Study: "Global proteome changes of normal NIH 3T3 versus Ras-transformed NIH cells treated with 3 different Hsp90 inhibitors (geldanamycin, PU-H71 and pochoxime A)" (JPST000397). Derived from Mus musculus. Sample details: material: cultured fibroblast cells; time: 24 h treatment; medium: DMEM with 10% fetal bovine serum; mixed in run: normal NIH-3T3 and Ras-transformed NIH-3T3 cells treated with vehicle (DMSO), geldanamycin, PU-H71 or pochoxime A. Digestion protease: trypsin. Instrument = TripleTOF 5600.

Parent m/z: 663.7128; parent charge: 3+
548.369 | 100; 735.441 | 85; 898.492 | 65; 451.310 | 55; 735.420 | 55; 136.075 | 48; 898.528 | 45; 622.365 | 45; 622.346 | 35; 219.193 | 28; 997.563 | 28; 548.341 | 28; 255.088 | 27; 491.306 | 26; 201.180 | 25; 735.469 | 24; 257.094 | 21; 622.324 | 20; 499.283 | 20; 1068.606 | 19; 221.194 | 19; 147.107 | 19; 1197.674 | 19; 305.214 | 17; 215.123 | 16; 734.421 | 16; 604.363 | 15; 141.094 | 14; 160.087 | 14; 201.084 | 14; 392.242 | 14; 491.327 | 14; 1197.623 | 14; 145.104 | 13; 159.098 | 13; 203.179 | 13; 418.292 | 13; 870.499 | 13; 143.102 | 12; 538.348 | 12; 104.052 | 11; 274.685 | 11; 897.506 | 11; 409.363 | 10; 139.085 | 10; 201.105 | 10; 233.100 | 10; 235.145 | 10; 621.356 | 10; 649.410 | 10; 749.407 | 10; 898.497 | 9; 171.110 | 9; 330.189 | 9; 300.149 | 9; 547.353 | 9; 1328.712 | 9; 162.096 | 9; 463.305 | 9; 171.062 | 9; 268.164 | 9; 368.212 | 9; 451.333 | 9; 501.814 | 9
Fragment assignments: 451.310: y1 +K(itraq8), 548.369: y2 +P, 274.685: y2(2+), 392.242: b1 +(itraq8)-S, 491.306: b2 +V, 622.346: b3 +M, 735.441: b4 +L, 898.497: b5 +Y, 997.563: b6 +V, 1068.606: b7 +A, 1197.623: b8 +E, 1328.712: b9 +M, 870.499: a5, 104.052: immonium M, 136.075: immonium Y
Candidate: (itraq8)-SVMLYVAEMIPK(itraq8)
P(correct): 99%
Molecular formula: C77[13C]14H153N19[15N]2O23S2 | Calculated monoisotopic mass: 1988.1300 Da | Backbone bonds with an ion: 11 of 11 | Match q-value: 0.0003 | Observed mass: 1988.117 Da